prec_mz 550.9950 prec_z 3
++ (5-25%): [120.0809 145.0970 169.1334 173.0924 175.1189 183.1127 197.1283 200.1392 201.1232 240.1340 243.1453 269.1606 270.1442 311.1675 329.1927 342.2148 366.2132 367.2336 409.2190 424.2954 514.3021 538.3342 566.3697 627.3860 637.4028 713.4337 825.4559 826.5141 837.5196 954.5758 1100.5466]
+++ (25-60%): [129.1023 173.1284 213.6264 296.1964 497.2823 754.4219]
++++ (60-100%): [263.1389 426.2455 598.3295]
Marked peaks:
mz,ion
175.1189,y1 +R
329.1927,y3 +PG
426.2455,y4 +P
213.6264,y4²⁺
497.2823,y5 +A
598.3295,y6 +T
754.4219,y8 +GV
825.4559,y9 +A
200.1392,b2 +AK
566.3697,b6
713.4337,b7 +F
826.5141,b8 +I
954.5758,b10 +AG
409.2190,y4-NH3
183.1127,b2-NH3
145.0970,int TA-CO
169.1334,int PV-CO
173.0924,int TA
173.1284,int VT-CO
197.1283,int PV
201.1232,int VT
270.1442,int TAP
296.1964,int PVV
367.2336,int PVVA
514.3021,int PVVAF
627.3860,int PVVAFI
120.0809,Imm-F
Interpretation: AKPVVAFIAGVTAPPGR (prob. 0.99)
Chemical formula: C77H127N21O19 | Monoisotopic mass: 1649.9617 Da | Precursor mass error: +0.9 ppm | Share of listed intensity explained: 71% | Order not shown by the fragments: A1-K2, P3-A6, P15-G16

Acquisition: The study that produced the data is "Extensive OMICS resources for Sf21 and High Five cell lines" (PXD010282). Organisms in this study: Spodoptera frugiperda and Trichoplusia ni. Enzymatic digestion was performed using trypsin. Peaks come from MaxQuant's processed lists, in which most multiply charged fragments are given as 1+.